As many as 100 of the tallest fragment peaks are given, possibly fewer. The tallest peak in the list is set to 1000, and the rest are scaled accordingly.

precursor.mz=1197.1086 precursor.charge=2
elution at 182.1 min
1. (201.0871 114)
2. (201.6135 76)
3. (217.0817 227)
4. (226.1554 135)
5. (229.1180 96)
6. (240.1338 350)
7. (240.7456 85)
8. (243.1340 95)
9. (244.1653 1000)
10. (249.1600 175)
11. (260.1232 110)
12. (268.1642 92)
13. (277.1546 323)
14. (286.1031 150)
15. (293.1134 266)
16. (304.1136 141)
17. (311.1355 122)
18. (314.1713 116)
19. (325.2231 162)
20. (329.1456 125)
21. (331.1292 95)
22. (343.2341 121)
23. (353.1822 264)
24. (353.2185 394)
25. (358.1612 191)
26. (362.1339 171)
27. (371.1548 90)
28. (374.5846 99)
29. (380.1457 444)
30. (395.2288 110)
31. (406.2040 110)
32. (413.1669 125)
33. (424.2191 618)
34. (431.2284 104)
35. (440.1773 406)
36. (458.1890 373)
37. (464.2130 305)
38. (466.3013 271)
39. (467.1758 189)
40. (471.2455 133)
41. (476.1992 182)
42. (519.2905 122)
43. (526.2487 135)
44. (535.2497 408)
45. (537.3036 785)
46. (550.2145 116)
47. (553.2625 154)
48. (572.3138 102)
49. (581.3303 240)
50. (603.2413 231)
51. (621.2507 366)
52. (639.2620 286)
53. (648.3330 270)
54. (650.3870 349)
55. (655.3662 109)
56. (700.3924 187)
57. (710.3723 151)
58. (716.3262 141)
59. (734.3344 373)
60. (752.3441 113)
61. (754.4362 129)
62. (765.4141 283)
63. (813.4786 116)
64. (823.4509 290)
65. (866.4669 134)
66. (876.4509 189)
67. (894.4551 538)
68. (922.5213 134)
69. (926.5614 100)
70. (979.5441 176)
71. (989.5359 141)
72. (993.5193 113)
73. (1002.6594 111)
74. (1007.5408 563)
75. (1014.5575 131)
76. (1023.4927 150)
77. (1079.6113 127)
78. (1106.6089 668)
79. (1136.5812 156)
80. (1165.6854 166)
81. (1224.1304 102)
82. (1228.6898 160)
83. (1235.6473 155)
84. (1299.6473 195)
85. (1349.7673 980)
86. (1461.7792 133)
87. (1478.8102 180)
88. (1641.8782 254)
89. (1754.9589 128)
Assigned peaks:
244.1653	y2+
343.2341	y3+
700.3924	y6+
813.4786	y7+
926.5614	y8+
1165.6854	y11+
1349.7673	y13+
1478.8102	y14+
1641.8782	y15+
1754.9589	y16+
260.1232	b3+
476.1992	b5+
639.2620	b6+
752.3441	b7+
226.1554	y2-H2O+
325.2231	y3-H2O+
1461.7792	y14-NH3+
329.1456	b4-H2O+
458.1890	b5-H2O+
621.2507	b6-H2O+
734.3344	b7-H2O+
240.1338	PAA internal
286.1031	SSE-H2O internal
304.1136	SSE internal
353.1822	PSPA internal
353.2185	PAAI internal
358.1612	IDE internal
362.1339	SEY-H2O internal
380.1457	SEY internal
424.2191	PSPAA internal
466.3013	PAAII internal
467.1758	SSEY internal
471.2455	IIDE internal
537.3036	PSPAAI internal
581.3303	PAAIID internal
First choice: TASSEYLYEPSPAAIIDELVPK (near certain, 99%)
Error: -1.0 ppm
Share of listed intensity explained: 49%
Cleavages seen: 12 of 21
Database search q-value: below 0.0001
Taxon: Chlorobaculum tepidum
Precursor neutral mass: 2392.203 Da
Stretches of unproven order: T1-S3, S4-E5, P10-S11, P12-A14, D17-L19, P21-K22

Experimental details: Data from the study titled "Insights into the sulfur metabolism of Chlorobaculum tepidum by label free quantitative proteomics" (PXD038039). Source organism: Chlorobaculum tepidum TLS. Conditions of this sample: material: whole cell lysate; time: 40 hours post incubation. Digestion: trypsin. Fragmentation was carried out by HCD.